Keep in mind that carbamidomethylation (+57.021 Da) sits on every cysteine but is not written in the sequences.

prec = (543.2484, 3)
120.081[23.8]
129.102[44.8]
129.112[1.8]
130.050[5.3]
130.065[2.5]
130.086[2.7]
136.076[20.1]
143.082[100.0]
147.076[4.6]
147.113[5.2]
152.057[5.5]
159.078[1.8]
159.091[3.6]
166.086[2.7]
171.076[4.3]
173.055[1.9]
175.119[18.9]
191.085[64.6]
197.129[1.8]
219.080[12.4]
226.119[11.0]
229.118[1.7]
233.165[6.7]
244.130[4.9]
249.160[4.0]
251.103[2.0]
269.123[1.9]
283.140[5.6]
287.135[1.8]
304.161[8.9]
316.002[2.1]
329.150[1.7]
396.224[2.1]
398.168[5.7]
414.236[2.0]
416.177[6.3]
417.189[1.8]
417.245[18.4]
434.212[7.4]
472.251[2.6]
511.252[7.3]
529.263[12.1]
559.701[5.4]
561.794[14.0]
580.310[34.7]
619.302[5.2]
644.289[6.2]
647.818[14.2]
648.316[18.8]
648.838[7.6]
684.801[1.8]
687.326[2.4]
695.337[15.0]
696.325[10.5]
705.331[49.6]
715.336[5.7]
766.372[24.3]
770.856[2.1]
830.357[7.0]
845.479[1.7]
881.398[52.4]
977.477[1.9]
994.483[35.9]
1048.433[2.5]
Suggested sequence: SMDGDKLDADYIER (confident)
Chemical formula: C67H106N18O27S | Matched intensity: 58% | Bonds covered: 13 of 13 | Organism: Homo sapiens | Neutral mass: 1626.723 Da | Order not fixed by the main ion series: none
Identified fragments: a2 (191.09); y7 (881.40); y12(2+) (705.33); y8 (994.48); y4 (580.31); y6 (766.37); immonium Y (136.08); y1 (175.12); y11(2+) M+1 (648.32); y3 (417.25); y5 (695.34); y11(2+) (647.82); y9(2+) (561.79); b2 (219.08); y12-H2O(2+) (696.33); y2 (304.16); int. DGDK (416.18); y10(2+) (619.30); int. DK (244.13); b10 (1048.43); y13(2+) (770.86); int. GDKL (414.24); int. DG (173.06); y2-NH3 (287.14); immonium R (129.11); int. LD (229.12)

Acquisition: The sample under study is from Homo sapiens. Sample details: material: peripheral blood mononuclear cell nuclear extract; treatment: none (nuclear proteome); extract: nuclear extract, FASP digest; method: label-free, SAX fractionation; fraction: SAX pH 3. The data were collected using HCD fragmentation.